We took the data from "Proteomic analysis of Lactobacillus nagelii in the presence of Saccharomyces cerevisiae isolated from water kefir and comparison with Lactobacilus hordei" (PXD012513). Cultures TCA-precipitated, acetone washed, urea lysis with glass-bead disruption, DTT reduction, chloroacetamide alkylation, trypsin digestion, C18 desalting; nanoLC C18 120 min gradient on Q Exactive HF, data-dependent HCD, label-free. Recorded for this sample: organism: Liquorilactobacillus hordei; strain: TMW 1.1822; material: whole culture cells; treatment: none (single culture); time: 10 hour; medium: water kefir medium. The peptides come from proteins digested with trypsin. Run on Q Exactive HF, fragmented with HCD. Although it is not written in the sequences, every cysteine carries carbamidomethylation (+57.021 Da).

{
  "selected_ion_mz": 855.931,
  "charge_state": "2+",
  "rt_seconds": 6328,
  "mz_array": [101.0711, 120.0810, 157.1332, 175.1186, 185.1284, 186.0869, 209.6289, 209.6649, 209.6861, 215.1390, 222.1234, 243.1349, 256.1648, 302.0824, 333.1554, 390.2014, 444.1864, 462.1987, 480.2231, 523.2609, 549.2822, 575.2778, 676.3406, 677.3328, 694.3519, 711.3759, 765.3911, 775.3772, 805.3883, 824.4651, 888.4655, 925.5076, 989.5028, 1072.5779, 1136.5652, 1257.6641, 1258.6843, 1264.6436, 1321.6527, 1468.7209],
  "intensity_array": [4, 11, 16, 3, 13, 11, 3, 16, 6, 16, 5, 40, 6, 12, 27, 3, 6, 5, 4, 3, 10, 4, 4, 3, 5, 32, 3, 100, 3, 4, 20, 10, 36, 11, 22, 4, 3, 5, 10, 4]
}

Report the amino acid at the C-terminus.
The residue is arginine (R).

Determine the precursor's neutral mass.
Neutral mass = 2 × (m/z − 1.00728) = 1709.847 Da.

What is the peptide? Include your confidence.
IEFGQFTLPELM(ox)NR (confidence 0.99)

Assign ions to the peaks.
101.0711: immonium Q | 120.0810: immonium F | 175.1186: y1 | 186.0869: int GQ | 215.1390: a2 | 243.1349: b2 | 333.1554: int FGQ | 390.2014: b3 | 462.1987: int EFGQ | 480.2231: int FGQF | 549.2822: y4 | 575.2778: b5 | 711.3759: y6-CH4SO | 775.3772: y6 | 805.3883: b7-H2O | 824.4651: y7-CH4SO | 888.4655: y7 | 925.5076: y8-CH4SO | 989.5028: y8 | 1072.5779: y9-CH4SO | 1136.5652: y9 | 1257.6641: b11-H2O | 1264.6436: y10 | 1321.6527: y11 | 1468.7209: y12

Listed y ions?
y1, y4, y6, y7, y8, y9, y10, y11 and y12.

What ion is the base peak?
Peak m/z 775.3772 -> y6: the last 6 residues (PELMNR), charge 1+.

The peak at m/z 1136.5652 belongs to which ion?
The peak at m/z 1136.5652 is the ion y9, which here means the last 9 residues (FTLPELMNR), charge 1+.

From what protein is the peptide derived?
DNA starvation/stationary phase protection protein (BSQ49_00505, A0A3S6QLT5, Liquorilactobacillus hordei), residues 90 to 103.